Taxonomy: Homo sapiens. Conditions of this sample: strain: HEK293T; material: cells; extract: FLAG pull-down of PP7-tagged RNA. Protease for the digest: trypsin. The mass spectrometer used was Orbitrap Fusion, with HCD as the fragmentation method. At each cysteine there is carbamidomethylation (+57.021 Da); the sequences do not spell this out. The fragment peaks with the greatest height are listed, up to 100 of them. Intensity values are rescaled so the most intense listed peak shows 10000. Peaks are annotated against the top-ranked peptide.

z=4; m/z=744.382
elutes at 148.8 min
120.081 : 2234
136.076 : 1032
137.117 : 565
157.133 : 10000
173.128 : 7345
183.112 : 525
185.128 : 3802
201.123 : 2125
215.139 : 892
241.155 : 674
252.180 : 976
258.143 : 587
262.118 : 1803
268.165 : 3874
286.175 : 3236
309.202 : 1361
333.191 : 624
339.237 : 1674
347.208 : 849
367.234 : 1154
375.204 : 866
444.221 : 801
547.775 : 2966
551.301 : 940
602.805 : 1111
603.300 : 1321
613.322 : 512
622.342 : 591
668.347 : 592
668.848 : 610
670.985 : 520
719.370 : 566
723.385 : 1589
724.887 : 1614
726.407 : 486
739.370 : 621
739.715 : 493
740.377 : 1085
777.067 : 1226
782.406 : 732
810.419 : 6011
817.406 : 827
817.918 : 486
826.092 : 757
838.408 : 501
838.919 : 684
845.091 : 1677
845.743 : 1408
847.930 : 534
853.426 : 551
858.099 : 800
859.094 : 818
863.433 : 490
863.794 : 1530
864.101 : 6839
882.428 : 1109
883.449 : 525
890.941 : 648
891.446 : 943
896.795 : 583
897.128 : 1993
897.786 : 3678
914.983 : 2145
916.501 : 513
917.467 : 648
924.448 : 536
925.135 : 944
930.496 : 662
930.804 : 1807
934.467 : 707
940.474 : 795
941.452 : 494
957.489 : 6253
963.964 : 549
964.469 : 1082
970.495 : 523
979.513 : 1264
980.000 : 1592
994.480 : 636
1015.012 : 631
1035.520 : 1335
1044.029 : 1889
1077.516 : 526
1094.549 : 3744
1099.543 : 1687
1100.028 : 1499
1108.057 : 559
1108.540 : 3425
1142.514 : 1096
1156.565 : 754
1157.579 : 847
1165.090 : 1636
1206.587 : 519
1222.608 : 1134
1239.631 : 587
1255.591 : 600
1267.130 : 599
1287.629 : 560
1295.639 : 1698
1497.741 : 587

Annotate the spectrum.
157.133 is a2, 173.128 is internal TV-CO, 864.101 is y23+++, 957.489 is y9, 810.419 is y8, 268.165 is b3-H2O, 185.128 is b2, 1094.549 is y10, 1108.540 is y19++, 286.175 is b3, 547.775 is y10++, 120.081 is imm(F), 914.983 is y16++, 201.123 is internal TV, 897.128 is y24+++, 1044.029 is y18++, 930.804 is y25+++, 262.118 is internal GGF, 1295.639 is y23++, 1099.543 is y19-H2O++, 845.091 is y22+++, 1165.090 is y20++, 724.887 is y13++, 723.385 is y7, 1100.028 is y19-NH3++, 309.202 is y3, 1035.520 is y18-NH3++, 603.300 is y11-NH3++, 979.513 is y17++, 777.067 is y20+++, 367.234 is b4-H2O, 1222.608 is y11, 602.805 is y11-H2O++, 252.180 is y2, 551.301 is y5, 215.139 is internal LT, 375.204 is internal GGFI, 940.474 is y9-NH3, 826.092 is y21+++, 1156.565 is y20-NH3++, 782.406 is y14++, 739.370 is y19+++, 668.848 is y12++ isotope, 1267.130 is y22++, 668.347 is y12++, 622.342 is y6, 258.143 is internal TVG, 137.117 is y1-H2O, 1077.516 is y10-NH3, 183.112 is internal TV-H2O, 970.495 is y17-H2O++, 838.408 is y15-NH3++

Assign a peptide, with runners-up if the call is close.
* ALTVGGFIEEEK(+8)EDLLQHFSTANQGPK(+8), firm

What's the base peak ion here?
What appears at m/z 157.133 is a2, namely the first 2 residues (AL), charge 1+, minus CO.

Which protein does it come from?
RNA-binding protein 27 (RBM27, Q9P2N5), residues 977 to 1003.